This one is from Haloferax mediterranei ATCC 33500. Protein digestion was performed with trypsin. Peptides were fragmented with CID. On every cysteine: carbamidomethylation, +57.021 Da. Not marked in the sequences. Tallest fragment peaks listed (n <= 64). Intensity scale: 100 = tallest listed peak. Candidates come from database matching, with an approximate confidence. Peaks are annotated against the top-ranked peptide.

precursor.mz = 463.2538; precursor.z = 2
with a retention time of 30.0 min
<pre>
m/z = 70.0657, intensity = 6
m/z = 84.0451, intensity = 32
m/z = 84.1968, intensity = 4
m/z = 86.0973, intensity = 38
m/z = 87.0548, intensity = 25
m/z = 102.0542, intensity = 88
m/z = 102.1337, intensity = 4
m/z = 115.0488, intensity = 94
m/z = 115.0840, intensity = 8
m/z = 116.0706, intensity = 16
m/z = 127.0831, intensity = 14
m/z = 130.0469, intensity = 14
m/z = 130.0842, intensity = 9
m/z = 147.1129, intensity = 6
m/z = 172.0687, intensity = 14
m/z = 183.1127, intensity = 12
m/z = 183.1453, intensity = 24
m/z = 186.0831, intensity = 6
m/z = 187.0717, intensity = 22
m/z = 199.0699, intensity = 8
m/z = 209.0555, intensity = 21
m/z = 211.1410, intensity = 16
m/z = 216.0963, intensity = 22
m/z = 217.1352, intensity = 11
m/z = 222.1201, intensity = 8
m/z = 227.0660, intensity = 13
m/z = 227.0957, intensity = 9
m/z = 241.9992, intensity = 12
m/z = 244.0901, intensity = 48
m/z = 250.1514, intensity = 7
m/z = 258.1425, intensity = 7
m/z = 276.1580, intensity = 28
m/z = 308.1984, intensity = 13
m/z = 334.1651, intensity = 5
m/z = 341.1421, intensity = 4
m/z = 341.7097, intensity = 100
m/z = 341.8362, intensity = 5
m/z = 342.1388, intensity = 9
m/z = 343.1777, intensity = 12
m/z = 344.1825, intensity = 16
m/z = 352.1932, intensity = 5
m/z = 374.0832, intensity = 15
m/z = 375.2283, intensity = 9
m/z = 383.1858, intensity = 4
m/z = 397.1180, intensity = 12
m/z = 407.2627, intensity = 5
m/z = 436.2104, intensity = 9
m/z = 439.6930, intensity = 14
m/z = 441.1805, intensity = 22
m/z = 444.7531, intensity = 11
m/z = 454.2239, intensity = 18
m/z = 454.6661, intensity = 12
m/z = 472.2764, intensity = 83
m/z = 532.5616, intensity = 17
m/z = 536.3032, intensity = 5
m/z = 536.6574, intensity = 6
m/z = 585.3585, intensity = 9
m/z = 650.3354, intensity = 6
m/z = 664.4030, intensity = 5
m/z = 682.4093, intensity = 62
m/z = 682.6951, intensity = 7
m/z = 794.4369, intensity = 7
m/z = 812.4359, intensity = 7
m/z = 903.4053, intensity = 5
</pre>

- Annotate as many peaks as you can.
  - 70.07: imm P
- 84.05: imm E-H2O
- 86.10: imm L/I
- 87.05: a2
- 102.05: imm E
- 115.05: b2
- 130.08: y1-NH3
- 147.11: y1
- 187.07: internal GE
- 216.10: a3
- 244.09: b3
- 258.14: y2-H2O
- 276.16: y2
- 308.20: internal PIP
- 341.14: b4
- 341.71: y6++
- 375.23: y3
- 407.26: internal PIPV
- 436.21: b5-H2O
- 454.22: b5
- 472.28: y4
- 536.30: internal PIPVE
- 585.36: y5
- 664.40: y6-H2O
- 682.41: y6
- 794.44: y7-NH3

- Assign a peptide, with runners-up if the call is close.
  GGEPIPVEK
Match probability: 99%

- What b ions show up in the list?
  b2, b3, b4 and b5.